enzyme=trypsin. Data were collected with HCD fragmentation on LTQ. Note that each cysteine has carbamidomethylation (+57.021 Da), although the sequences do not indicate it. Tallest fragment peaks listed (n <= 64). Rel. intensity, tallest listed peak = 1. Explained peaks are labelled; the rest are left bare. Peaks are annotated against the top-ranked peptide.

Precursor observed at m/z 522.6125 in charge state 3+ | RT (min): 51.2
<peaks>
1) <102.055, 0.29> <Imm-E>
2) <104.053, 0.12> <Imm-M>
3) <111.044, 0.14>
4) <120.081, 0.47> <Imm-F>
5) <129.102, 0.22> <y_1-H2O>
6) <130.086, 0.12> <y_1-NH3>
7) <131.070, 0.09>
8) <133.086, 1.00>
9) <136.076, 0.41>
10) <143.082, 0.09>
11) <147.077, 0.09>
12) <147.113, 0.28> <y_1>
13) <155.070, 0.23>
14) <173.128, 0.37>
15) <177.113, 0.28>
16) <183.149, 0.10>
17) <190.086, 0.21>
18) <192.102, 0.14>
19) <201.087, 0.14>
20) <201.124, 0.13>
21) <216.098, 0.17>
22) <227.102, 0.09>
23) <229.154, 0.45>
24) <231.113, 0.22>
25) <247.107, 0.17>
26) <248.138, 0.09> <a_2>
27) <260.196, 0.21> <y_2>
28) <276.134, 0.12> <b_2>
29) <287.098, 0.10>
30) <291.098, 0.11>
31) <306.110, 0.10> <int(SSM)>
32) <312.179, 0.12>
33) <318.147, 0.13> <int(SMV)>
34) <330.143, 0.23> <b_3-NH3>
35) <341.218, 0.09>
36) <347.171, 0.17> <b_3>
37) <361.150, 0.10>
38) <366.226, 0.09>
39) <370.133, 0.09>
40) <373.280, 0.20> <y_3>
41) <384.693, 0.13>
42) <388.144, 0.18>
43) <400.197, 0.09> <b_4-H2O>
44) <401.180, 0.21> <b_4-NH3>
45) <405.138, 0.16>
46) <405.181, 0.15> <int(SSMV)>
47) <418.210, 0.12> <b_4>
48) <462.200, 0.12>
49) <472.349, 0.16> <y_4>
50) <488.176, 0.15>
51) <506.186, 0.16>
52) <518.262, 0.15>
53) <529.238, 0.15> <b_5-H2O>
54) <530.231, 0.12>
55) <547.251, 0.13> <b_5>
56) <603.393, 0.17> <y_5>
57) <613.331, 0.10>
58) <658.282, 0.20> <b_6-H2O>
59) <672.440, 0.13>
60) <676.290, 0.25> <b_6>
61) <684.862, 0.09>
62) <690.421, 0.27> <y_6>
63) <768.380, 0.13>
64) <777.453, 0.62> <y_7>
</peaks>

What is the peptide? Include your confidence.
QFAAEEISSMVLIK
Probability: 99%

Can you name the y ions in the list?
y1, y2, y3, y4, y5, y6 and y7.

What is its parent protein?
Heat shock 70 kDa protein 18 (HSP70-18, Q9C7X7), residues 117 to 130 (shared; other genes: 4).

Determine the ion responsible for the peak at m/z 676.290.
m/z 676.290, ion b_6, the first 6 residues (QFAAEE), charge 1+.

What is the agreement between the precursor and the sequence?
Referenced to the computed m/z of 522.6130, the error is -0.9 ppm.